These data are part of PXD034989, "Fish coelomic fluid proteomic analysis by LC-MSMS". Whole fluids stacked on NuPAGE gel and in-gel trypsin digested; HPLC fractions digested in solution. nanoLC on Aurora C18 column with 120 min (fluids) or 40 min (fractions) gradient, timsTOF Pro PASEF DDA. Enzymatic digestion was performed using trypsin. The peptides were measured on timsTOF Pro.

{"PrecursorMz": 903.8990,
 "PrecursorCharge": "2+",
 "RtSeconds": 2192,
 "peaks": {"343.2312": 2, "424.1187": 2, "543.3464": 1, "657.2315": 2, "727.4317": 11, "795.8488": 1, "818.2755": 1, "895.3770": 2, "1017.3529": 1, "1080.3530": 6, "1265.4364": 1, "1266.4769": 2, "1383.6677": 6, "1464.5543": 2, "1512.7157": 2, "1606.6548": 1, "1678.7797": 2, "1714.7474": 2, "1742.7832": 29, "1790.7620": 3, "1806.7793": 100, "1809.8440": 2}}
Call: M(ox)M(ox)EPHC(cam)FDPSVTPVK (confidence 90%)
Modified residues: oxidation on M1, oxidation on M2 and carbamidomethylation on C6
Formula: C77H119N19O25S3
Mass error: +2.6 ppm
Backbone bonds with an ion: 5 of 14
Fragment matches:
precursor: 1806.7793
y7: 727.4317
y12: 1383.6677
b8: 1080.3530
b3: 424.1187
y3: 343.2312
precursor-NH3++: 895.3770
y13: 1512.7157
b12: 1464.5543
y5: 543.3464